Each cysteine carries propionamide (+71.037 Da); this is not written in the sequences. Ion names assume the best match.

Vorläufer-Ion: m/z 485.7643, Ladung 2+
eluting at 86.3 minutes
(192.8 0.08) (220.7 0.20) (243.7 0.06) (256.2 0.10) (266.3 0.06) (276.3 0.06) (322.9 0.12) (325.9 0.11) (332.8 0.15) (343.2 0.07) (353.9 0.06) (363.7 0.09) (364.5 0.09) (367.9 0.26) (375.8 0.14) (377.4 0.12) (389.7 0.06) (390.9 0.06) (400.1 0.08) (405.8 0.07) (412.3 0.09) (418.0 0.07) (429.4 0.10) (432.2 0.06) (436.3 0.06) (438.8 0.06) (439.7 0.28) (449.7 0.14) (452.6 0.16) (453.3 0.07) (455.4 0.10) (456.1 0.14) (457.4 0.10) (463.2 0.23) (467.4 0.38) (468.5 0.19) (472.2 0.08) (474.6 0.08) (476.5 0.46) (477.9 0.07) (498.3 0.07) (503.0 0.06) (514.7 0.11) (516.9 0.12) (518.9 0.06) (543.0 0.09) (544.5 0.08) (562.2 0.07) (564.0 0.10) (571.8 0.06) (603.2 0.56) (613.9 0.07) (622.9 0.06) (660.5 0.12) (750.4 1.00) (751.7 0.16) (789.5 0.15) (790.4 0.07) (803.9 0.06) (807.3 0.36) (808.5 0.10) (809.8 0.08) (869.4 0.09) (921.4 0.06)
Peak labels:
ion	m/z
y5	603.2
y6	750.4
y6++	375.8
y7	807.3
b2	220.7
b3	367.9
b4-H2O	463.2
a2	192.8
precursor-H2O++	476.5
Sequences that fit:
#1 YGFLLTEK	strong
Modified residues: none; Theoretical neutral mass: 969.5171 Da; Precursor error: -3.2 ppm; Explained intensity: 38%; Bond coverage: 3 of 7; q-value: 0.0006; Organism: Desulfovibrio falkowii; Precursor neutral mass: 969.514 Da; Stretches of unproven order: L4-K8

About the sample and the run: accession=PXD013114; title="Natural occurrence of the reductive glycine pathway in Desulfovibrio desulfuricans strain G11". Sample from Desulfovibrio falkowii. Sample details: strain: G11 (DSM 7057); material: cells; medium: heterotrophic (acetate/H2/CO2/sulphate); time: late exponential phase. For digestion, trypsin was used. Recorded with CID fragmentation (instrument: LTQ Orbitrap). Fragment m/z values are accurate only to about 0.5.